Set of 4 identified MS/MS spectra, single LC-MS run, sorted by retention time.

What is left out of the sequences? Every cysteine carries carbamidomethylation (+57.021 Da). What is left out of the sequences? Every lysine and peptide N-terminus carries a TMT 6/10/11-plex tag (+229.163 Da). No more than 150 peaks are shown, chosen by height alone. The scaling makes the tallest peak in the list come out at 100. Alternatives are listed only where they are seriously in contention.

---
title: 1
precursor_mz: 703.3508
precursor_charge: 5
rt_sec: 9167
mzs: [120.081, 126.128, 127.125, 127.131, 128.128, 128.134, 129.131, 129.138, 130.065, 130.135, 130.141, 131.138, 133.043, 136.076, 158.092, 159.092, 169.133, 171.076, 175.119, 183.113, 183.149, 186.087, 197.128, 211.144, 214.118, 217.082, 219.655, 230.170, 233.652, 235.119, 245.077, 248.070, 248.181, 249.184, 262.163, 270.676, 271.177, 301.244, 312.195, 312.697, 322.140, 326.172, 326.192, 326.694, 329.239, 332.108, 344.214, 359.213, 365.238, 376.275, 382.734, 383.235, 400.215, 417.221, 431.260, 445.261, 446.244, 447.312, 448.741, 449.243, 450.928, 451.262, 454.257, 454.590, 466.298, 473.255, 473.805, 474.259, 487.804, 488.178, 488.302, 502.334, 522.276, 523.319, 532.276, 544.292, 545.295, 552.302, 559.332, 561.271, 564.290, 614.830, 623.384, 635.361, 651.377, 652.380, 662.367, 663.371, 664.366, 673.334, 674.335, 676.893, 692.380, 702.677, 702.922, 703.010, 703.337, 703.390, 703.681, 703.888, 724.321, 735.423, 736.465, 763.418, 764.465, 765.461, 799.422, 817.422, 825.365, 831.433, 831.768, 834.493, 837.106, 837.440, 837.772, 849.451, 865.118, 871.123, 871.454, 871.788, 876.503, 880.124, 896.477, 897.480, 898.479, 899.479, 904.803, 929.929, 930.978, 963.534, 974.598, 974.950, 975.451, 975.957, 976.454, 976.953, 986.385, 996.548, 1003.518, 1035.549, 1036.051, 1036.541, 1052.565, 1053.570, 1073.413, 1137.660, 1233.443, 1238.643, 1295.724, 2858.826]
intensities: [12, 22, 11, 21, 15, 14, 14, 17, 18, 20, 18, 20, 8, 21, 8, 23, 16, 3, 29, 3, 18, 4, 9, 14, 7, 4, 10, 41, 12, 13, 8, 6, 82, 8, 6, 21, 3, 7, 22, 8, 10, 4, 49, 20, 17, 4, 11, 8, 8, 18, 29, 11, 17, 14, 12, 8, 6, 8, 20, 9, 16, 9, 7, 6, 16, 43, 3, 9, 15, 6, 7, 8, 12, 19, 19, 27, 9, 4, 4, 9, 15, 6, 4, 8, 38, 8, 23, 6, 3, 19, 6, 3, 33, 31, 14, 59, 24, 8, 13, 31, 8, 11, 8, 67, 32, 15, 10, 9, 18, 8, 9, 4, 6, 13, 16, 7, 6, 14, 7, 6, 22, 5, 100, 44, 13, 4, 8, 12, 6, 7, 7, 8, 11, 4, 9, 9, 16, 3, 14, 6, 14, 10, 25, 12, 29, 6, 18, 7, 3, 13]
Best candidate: VHGQLPLYGM(+15.99)TIEESEDEWGVPHCLTLR picked at isotope +1
Probability correct: 0.99
Modifications: oxidation on M10
From protein: FERM, ARHGEF and pleckstrin domain-containing protein 1 (FARP1, Q9Y4F1)
Neutral mass: 3511.718 Da (M+1 peak)
Peaks accounted for:
175.119 → y1 +R
502.334 → y4 +LTL
662.367 → y5 +C
799.422 → y6 +H
400.215 → y6++
896.477 → y7 +P
448.741 → y7++
1052.565 → y9 +GV
1238.643 → y10 +W
329.239 → b1 +V
466.298 → b2 +H
233.652 → b2++
523.319 → b3 +G
262.163 → b3++
651.377 → b4 +Q
326.192 → b4++
764.465 → b5 +L
382.734 → b5++
431.260 → b6++ +P
974.598 → b7 +L
487.804 → b7++
1137.660 → b8 +Y
158.092 → y1-NH3
301.244 → a1
623.384 → a4
736.465 → a5
332.108 → int(SED)
488.178 → int(DEWG)
133.043 → Imm-C(cam)
136.076 → Imm-Y
159.092 → Imm-W
230.170 → intact tag
126.128 → reporter ion
127.125 → reporter ion
127.131 → reporter ion
128.128 → reporter ion
128.134 → reporter ion
129.131 → reporter ion
129.138 → reporter ion
130.135 → reporter ion
130.141 → reporter ion
131.138 → reporter ion
326.694 → b4++ M+1
383.235 → b5++ M+1
449.243 → y7++ M+1
488.302 → b7++ M+1
652.380 → b4 M+1
663.371 → y5 M+1
897.480 → y7 M+1
898.479 → y7 M+2
899.479 → y7 M+3
1053.570 → y9 M+1

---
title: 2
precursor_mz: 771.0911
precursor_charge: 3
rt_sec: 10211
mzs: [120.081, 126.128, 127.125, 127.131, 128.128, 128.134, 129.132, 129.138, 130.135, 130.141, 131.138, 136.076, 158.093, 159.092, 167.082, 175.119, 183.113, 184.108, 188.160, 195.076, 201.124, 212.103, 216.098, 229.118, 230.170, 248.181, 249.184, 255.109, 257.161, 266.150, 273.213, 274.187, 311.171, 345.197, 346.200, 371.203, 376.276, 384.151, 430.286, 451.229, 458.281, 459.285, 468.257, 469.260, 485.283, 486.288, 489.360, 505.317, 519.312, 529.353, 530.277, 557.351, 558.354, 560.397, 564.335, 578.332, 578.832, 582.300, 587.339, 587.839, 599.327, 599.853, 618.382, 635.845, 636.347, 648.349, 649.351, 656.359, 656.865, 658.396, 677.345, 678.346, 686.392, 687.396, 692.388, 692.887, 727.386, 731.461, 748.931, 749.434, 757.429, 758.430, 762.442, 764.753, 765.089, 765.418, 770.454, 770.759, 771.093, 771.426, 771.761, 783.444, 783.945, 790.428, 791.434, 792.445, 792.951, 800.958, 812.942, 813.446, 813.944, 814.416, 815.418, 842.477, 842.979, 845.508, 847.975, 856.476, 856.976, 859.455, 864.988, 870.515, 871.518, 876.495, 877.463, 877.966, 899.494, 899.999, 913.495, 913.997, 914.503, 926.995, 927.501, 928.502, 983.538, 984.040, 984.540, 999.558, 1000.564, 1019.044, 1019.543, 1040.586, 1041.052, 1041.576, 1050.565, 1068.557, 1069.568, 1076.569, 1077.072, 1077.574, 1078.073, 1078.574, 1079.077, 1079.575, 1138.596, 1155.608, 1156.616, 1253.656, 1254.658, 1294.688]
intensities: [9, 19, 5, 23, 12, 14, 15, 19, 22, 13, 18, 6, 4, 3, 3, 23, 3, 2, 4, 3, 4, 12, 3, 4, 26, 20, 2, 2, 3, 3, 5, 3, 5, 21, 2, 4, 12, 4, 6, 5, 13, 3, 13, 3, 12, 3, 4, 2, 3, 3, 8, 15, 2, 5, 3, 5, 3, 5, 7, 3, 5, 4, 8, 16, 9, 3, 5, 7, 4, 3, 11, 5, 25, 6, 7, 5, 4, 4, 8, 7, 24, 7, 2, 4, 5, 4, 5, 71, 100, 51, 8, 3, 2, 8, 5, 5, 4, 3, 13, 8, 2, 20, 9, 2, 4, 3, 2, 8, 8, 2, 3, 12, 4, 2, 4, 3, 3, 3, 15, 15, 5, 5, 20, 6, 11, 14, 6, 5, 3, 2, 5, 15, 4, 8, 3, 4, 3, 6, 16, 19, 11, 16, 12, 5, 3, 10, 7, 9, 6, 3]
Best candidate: DLVEALERDIISQNPNVR picked at isotope +1
Probability correct: 0.99
Modifications: only the fixed ones
From protein: Katanin p60 ATPase-containing subunit A1 (KATNA1, O75449)
Neutral mass: 2310.251 Da (M+1 peak)
Peaks accounted for:
175.119 → y1 +R
274.187 → y2 +V
485.283 → y4 +PN
599.327 → y5 +N
727.386 → y6 +Q
814.416 → y7 +S
927.501 → y8 +I
1040.586 → y9 +I
1155.608 → y10 +D
656.359 → y11++ +R
812.942 → y14++ +ALE
877.463 → y15++ +E
926.995 → y16++ +V
983.538 → y17++ +L
345.197 → b1 +D
458.281 → b2 +L
557.351 → b3 +V
686.392 → b4 +E
757.429 → b5 +A
870.515 → b6 +L
999.558 → b7 +E
578.332 → b8++ +R
635.845 → b9++ +D
692.388 → b10++ +I
748.931 → b11++ +I
792.445 → b12++ +S
856.476 → b13++ +Q
913.495 → b14++ +N
1019.044 → b16++ +PN
158.093 → y1-NH3
257.161 → y2-NH3
371.203 → y3-NH3
468.257 → y4-NH3
582.300 → y5-NH3
1294.688 → y11-NH3
1253.656 → b9-NH3
783.444 → b12-H2O++
430.286 → a2
529.353 → a3
658.396 → a4
764.753 → prec-H2O+++
770.759 → prec+++
183.113 → int(IS-H2O)
184.108 → int(NP-CO)
201.124 → int(IS)
212.103 → int(NP)
216.098 → int(SQ)
229.118 → int(VE)
311.171 → int(PNV)
230.170 → intact tag
126.128 → reporter ion
127.125 → reporter ion
127.131 → reporter ion
128.128 → reporter ion
128.134 → reporter ion
129.132 → reporter ion
129.138 → reporter ion
130.135 → reporter ion
130.141 → reporter ion
131.138 → reporter ion
346.200 → b1 M+1
459.285 → b2 M+1
469.260 → y4-NH3 M+1
486.288 → y4 M+1
558.354 → b3 M+1
578.832 → b8++ M+1
636.347 → b9++ M+1
656.865 → y11++ M+1
687.396 → b4 M+1
692.887 → b10++ M+1
749.434 → b11++ M+1
758.430 → b5 M+1
765.089 → prec-H2O+++ M+1
765.418 → prec-H2O+++ M+2
771.093 → prec+++ M+1
771.426 → prec+++ M+2
771.761 → prec+++ M+3
783.945 → b12-H2O++ M+1
792.951 → b12++ M+1
813.446 → y14++ M+1
813.944 → y14++ M+2
815.418 → y7 M+1
856.976 → b13++ M+1
871.518 → b6 M+1
877.966 → y15++ M+1
913.997 → b14++ M+1
914.503 → b14++ M+2
928.502 → y8 M+1
984.040 → y17++ M+1
984.540 → y17++ M+2
1000.564 → b7 M+1
1019.543 → b16++ M+1
1156.616 → y10 M+1
1254.658 → b9-NH3 M+1

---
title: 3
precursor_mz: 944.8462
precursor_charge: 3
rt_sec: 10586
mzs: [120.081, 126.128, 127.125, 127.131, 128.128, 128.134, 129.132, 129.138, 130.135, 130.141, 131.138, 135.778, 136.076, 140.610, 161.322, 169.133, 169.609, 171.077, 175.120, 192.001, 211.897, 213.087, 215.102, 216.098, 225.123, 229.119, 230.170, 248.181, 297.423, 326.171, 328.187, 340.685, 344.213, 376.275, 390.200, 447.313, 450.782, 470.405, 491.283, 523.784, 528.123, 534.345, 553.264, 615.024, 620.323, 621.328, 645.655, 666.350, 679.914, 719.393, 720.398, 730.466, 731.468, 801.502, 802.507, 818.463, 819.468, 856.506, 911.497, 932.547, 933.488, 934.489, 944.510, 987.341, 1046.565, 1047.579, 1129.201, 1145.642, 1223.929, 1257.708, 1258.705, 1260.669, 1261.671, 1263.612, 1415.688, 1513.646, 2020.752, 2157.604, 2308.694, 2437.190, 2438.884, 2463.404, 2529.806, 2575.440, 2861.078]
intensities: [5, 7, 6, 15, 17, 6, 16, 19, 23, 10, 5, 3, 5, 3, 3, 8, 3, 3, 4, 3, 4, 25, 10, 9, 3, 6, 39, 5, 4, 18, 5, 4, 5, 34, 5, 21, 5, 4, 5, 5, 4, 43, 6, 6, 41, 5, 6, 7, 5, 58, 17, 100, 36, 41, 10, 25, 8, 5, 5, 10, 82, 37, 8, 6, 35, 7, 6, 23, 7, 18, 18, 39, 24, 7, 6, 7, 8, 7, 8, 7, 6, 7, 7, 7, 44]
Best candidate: NFEVVDLVDVNTPDLMAPVSAK picked at isotope +1
Probability correct: 0.95
Modifications: only the fixed ones
From protein: Thioredoxin-interacting protein (TXNIP, Q9H3M7)
Neutral mass: 2831.517 Da (M+1 peak)
Peaks accounted for:
376.275 → y1 +K
447.313 → y2 +A
534.345 → y3 +S
730.466 → y5 +PV
801.502 → y6 +A
932.547 → y7 +M
1257.708 → y10 +PDL
344.213 → b1 +N
491.283 → b2 +F
620.323 → b3 +E
719.393 → b4 +V
818.463 → b5 +V
933.488 → b6 +D
1046.565 → b7 +L
1145.642 → b8 +V
1260.669 → b9 +D
944.510 → prec+++
213.087 → int(PD)
215.102 → int(VD)
216.098 → int(NT)
229.119 → int(EV)
326.171 → int(PDL)
328.187 → int(EVV)
120.081 → Imm-F
230.170 → intact tag
126.128 → reporter ion
127.125 → reporter ion
127.131 → reporter ion
128.128 → reporter ion
128.134 → reporter ion
129.132 → reporter ion
129.138 → reporter ion
130.135 → reporter ion
130.141 → reporter ion
131.138 → reporter ion
621.328 → b3 M+1
720.398 → b4 M+1
731.468 → y5 M+1
802.507 → y6 M+1
819.468 → b5 M+1
934.489 → b6 M+1
1258.705 → y10 M+1
1261.671 → b9 M+1

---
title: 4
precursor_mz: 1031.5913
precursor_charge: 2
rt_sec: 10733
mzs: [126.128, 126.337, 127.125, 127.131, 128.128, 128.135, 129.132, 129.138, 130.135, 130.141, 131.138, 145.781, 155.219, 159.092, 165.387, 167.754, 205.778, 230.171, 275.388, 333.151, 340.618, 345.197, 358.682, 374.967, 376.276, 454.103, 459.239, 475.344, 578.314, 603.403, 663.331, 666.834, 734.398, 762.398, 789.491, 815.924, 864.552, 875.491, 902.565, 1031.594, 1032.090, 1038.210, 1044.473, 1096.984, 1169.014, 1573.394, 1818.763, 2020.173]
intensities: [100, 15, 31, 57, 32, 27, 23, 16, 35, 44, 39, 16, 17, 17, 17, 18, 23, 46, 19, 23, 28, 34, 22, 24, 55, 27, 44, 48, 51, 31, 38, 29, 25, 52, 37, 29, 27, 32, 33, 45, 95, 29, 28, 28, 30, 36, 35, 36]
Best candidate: DNFGVLGLDLWQVK
Probability correct: 0.99
Modifications: only the fixed ones
From protein: Calreticulin (CALR, P27797)
Neutral mass: 2061.168 Da
Peaks accounted for:
376.276 → y1 +K
475.344 → y2 +V
603.403 → y3 +Q
902.565 → y5 +LW
345.197 → b1 +D
459.239 → b2 +N
663.331 → b4 +FG
762.398 → b5 +V
578.314 → a3
1031.594 → prec++
159.092 → Imm-W
230.171 → intact tag
126.128 → reporter ion
127.125 → reporter ion
127.131 → reporter ion
128.128 → reporter ion
128.135 → reporter ion
129.132 → reporter ion
129.138 → reporter ion
130.135 → reporter ion
130.141 → reporter ion
131.138 → reporter ion
1032.090 → prec++ M+1

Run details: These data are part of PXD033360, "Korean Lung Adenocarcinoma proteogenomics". Organism: Homo sapiens. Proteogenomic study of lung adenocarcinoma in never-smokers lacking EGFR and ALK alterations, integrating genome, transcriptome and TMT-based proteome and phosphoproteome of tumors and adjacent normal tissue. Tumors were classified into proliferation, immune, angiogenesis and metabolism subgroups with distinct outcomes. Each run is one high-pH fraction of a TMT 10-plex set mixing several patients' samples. Recorded for this sample: material: lung tissue; clinical group: never-smoker lung adenocarcinoma without EGFR or ALK alteration; extract: tryptic peptides, high-pH reversed-phase fraction, global proteome; fraction: 16. The protease here was trypsin. The instrument in this experiment was Q Exactive; ions were fragmented by HCD.